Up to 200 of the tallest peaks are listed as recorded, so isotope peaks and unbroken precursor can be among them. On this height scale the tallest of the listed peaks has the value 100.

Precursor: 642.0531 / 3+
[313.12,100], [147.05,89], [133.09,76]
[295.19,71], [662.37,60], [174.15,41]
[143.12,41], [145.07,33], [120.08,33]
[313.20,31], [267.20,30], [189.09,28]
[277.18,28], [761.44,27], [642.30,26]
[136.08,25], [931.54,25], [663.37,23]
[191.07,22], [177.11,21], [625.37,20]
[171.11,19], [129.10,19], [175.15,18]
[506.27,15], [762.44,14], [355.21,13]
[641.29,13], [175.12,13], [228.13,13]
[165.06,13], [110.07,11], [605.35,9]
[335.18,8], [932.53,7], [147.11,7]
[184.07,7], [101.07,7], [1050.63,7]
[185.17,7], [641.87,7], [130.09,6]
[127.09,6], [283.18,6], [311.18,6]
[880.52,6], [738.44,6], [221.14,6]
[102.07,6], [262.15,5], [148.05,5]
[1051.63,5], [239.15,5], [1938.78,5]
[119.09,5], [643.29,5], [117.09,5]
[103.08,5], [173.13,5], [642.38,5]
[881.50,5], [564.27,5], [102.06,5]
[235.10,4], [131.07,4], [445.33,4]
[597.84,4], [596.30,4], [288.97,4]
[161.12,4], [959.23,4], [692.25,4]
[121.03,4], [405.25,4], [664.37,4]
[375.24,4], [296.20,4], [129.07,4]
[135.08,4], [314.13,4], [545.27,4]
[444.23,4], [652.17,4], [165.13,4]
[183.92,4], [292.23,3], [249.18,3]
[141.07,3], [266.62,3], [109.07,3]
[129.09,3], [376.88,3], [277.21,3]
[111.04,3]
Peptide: AVGIAGVGLAALGLVGVMLSR - 0.99
Modifications: none
Calculated mass: 1923.1339 Da
Mass error: +1.8 ppm
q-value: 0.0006
Protein match: Phospholipase A and acyltransferase 3 (Plaat3, Q8R3U1)
Residues the ladder does not order: A1-V2, I4-G8, L9-A11
Peak annotations: 143.12 a2, 171.11 b2, 175.12 y1, 228.13 b3, 262.15 y2, 375.24 y3, 506.27 y4, 605.35 y5, 625.37 b8, 662.37 y6, 663.37 y6 iso1, 664.37 y6 iso2, 761.44 y7, 762.44 y7 iso1, 880.52 b11, 931.54 y9, 1050.63 b13, 1051.63 b13 iso1

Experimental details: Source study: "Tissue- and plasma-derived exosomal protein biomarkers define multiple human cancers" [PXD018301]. The study's record names Homo sapiens and Mus musculus. Cleaved with trypsin. The data were collected using HCD fragmentation.